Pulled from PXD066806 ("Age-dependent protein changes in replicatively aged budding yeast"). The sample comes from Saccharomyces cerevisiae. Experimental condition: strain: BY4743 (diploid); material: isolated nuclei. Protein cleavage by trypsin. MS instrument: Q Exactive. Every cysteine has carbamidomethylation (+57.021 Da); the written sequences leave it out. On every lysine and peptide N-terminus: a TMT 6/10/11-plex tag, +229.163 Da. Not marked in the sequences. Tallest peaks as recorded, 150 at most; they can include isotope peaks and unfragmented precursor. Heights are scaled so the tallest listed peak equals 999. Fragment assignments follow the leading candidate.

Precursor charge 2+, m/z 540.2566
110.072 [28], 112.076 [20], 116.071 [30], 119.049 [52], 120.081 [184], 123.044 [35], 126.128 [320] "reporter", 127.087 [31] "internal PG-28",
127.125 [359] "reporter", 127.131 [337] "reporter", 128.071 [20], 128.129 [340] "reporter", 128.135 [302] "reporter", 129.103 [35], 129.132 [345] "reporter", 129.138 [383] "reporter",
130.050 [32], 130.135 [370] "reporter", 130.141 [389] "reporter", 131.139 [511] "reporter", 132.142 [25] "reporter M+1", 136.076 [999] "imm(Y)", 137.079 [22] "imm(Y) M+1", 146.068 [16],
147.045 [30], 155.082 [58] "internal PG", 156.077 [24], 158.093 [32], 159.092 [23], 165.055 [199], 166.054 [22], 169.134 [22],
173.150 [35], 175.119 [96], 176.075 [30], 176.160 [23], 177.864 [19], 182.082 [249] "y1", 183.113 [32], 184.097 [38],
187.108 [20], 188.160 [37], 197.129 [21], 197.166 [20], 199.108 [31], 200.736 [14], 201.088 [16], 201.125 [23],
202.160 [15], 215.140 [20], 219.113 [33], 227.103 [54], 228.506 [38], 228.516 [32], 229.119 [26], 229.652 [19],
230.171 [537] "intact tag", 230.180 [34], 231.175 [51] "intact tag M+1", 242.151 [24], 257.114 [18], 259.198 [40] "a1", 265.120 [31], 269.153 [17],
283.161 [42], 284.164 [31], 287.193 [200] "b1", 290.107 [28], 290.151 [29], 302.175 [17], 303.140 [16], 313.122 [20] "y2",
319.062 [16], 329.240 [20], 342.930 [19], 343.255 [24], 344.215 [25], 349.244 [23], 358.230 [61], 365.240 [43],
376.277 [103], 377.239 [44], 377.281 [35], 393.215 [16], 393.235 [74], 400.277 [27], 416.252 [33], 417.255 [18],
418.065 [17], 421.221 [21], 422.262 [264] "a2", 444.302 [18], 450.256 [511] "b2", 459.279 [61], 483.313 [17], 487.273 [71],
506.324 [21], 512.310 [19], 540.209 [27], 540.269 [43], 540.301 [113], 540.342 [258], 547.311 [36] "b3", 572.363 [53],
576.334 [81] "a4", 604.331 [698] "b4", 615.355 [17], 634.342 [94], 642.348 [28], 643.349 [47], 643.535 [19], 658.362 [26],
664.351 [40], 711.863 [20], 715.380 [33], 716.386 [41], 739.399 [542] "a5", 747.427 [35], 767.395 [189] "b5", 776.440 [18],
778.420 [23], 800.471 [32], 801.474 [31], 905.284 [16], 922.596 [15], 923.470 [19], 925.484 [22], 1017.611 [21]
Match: GYPGYMY
Confidence in the match: very likely
Chemical formula: C49[13C]4H71N8[15N]O13S | Calculated mass: 1078.4997 Da | Mass error: -0.9 ppm | Intensity explained: 69% | Bond coverage: 6 of 6 | Source protein: V-type proton ATPase subunit B (VMA2, P16140) | Location: 303-309 | Observed mass: 1078.499 Da | Specificity: one end was not made by the enzyme